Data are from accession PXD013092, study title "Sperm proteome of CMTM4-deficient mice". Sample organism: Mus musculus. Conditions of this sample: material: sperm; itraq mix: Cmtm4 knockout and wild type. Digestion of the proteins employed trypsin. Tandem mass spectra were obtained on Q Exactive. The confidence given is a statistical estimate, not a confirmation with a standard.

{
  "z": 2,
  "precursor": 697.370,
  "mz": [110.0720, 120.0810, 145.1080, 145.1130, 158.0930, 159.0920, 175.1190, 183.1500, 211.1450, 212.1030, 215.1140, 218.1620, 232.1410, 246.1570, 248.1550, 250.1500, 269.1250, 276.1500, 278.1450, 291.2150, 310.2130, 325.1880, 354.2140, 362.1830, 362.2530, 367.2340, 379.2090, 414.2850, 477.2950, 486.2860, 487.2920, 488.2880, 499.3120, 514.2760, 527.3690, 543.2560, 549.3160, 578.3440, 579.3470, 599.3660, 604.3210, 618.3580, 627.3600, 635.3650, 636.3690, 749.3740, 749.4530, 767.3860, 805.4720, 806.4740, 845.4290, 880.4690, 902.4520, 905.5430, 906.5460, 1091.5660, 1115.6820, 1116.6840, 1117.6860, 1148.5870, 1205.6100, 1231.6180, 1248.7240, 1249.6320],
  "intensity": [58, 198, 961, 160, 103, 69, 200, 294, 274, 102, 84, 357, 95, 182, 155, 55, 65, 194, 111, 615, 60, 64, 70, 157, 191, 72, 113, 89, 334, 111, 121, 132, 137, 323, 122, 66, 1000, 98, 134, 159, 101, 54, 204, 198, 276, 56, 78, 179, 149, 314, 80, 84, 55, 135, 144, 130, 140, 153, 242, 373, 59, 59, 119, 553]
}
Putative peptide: [iTRAQ4plex]-TGPNLW[Dioxidation]GLFGR - high
Modifications: an iTRAQ 4-plex tag on the N-terminus and dioxidation on W6
Calculated mass: 1392.7272 Da
Intensity explained: 45%
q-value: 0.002
What each peak is: 120.08 [immonium F], 145.11 [whole tag], 158.09 [y1-NH3], 159.09 [immonium W], 175.12 [y1], 215.11 [y2-NH3], 218.16 [a1], 232.14 [y2], 246.16 [b1], 269.13 [int. GPN], 325.19 [int. PNL], 362.18 [y3-NH3], 379.21 [y3], 514.28 [b4], 543.26 [int. PNLW[Dioxidation]], 549.32 [y5], 599.37 [a5], 627.36 [b5], 767.39 [y6], 845.43 [b6], 880.47 [y7], 902.45 [b7], 1091.57 [y9], 1148.59 [y10]